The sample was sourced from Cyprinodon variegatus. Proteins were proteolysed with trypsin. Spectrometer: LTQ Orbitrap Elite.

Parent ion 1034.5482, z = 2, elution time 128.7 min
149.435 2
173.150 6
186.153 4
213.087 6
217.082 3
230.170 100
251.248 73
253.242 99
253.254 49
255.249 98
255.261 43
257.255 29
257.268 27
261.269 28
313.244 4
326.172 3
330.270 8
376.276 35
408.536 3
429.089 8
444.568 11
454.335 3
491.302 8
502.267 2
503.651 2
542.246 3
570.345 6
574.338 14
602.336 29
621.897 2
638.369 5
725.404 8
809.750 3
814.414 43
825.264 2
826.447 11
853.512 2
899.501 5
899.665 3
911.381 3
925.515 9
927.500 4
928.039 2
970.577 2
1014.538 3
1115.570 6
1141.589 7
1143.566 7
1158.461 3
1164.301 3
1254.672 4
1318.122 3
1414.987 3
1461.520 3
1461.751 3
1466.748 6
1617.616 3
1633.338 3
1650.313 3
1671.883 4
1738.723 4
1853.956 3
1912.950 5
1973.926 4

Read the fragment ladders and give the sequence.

Neutral mass 2067.082 Da (precursor m/z 1034.5482, 2+).

The y ladder begins at 19.018 (water plus a proton) and is read from the C-terminus:
y1 376.276: +357.258 = K(+229.16)
y2 491.302: +115.026 = D
y3 638.369: +147.067 = F
y4 725.404: +87.035 = S
y5 826.447: +101.043 = T
y6 925.515: +99.068 = V
y8 1141.589: +216.074 = perhaps D + T, or E + S (order unknown)
y9 1254.672: +113.083 = L/I
y11 1466.748: +212.076 = perhaps D + P (order unknown)
Delta mass, final y ion to intact peptide (MH+): 601.34 = a gap that this step does not resolve

b ladder as read from the N-terminus, with a proton (1.007) as the base:
b(n) 602.336: +601.329 = a gap that this step does not resolve
b(n) 814.414: +212.078 = perhaps D + P (order unknown)
b(n) 927.500: +113.086 = L/I
b(n) 1014.538: +87.038 = S
b(n) 1143.566: +129.028 = E

These steps get as far as <gap 601.329><gap 212.078>LSEVTSFDK[TMT6plex], leaving the gaps open. L stands for leucine or isoleucine, which have the same mass.

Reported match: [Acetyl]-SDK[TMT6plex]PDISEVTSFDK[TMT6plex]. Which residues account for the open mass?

601.329: [Acetyl]-SDK[TMT6plex], 601.327 by calculation
212.078: PD, 212.080 by calculation
Whole peptide: calculated 2067.078 Da, measured 2067.082.

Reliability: confident, 99%
Matched peaks:
tag ion 230.170
b5+ 814.414
y1+ 376.276
b3+ 602.336
a3+ 574.338
y5+ 826.447
y6+ 925.515
y2+ 491.302
y4+ 725.404
b8+ 1143.566
y8+ 1141.589
y11+ 1466.748
internal DK[TMT6plex]P 570.345
a8+ 1115.570
y3+ 638.369
a6+ 899.501
b6+ 927.500
y9+ 1254.672
internal PDISE 542.246
a2+ 217.082
internal PDI 326.172
b7+ 1014.538